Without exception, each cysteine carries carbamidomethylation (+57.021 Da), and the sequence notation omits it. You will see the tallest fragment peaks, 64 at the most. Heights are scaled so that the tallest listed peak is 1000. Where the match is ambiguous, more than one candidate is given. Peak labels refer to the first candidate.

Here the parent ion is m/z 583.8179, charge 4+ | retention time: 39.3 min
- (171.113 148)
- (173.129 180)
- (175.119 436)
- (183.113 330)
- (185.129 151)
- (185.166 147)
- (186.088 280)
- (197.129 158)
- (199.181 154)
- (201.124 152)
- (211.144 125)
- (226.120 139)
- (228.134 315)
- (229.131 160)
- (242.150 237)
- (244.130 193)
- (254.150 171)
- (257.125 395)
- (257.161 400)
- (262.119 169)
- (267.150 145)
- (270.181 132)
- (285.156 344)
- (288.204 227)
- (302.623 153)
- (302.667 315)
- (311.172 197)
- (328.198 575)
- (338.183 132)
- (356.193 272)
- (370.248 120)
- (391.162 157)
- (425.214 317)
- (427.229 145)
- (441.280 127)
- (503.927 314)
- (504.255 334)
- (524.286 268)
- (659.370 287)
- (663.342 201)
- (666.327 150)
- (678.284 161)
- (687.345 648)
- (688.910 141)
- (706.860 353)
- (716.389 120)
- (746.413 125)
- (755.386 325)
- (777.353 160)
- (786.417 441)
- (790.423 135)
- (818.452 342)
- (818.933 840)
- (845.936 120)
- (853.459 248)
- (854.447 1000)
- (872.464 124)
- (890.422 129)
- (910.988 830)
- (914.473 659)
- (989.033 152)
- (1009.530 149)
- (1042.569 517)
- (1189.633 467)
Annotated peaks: {"y1": 175.119, "y2": 338.183, "y3": 425.214, "y4": 524.286, "y5": 687.345, "y6": 786.417, "y7": 914.473, "y8": 1042.569, "y9": 1189.633, "y10^2": 659.370, "y12^2": 790.423, "y13^2": 818.933, "y14^2": 854.447, "y15^2": 910.988, "y17^2": 989.033, "b3": 228.134, "b4": 285.156, "b5": 356.193, "y14-NH3^2": 845.936, "a4": 257.161, "a5": 328.198, "internal VA": 171.113, "internal LA": 185.129, "internal GAG": 186.088, "internal LAG": 242.150, "internal DK": 244.130, "internal AGAG": 257.125, "internal GVL": 270.181, "internal AGFD": 391.162}
ID: GVAGAGVLAGFDKFKQVYVSYR, confident, 99%
Modified residues: none | Elemental formula: C109H166N28O29 | Calculated monoisotopic mass: 2331.2376 Da | Precursor error: +2.1 ppm | Matched intensity: 62% | Bond coverage: 17 of 21 | Taxon: Echinococcus multilocularis | Residues the ladder does not order: G1-A3, G6-V7, F11-D12

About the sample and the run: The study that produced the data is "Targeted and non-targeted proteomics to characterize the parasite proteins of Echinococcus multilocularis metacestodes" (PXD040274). Organism: Echinococcus multilocularis. The protease here was trypsin. Peptides were fragmented with HCD.